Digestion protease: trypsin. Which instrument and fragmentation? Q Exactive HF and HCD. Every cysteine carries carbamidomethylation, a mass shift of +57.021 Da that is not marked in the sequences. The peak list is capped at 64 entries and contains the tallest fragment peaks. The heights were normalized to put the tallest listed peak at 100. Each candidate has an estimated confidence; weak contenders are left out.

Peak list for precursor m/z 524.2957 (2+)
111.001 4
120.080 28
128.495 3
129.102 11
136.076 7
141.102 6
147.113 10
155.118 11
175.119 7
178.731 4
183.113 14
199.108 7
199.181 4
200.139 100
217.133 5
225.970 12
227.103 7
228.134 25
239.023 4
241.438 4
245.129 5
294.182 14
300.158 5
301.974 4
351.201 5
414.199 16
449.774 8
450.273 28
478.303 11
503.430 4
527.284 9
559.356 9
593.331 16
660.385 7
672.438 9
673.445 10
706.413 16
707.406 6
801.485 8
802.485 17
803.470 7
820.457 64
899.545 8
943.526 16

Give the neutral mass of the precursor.
It comes to 1046.577 Da, via (m/z − 1.00728) × 2.

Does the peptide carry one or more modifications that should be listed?
The answer is no.

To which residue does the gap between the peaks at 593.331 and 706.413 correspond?
The residue matching the gap of 113.082 is leucine or isoleucine (L/I), residue mass 113.084.

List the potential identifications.
NINIDALFK, probability 99%

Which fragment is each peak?
* 147.113 = y1+
* 294.182 = y2+
* 478.303 = y4+
* 593.331 = y5+
* 706.413 = y6+
* 820.457 = y7+
* 228.134 = b2+
* 129.102 = y1-H2O+
* 200.139 = a2+
* 300.158 = IDA internal
* 414.199 = NIDA internal
* 120.080 = imm F

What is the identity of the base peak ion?
m/z 200.139 is identified as a2+, representing the first 2 residues (NI), charge 1+, minus CO.

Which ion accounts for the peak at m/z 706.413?
The peak at m/z 706.413 comes from y6+, that is, the last 6 residues (IDALFK), charge 1+.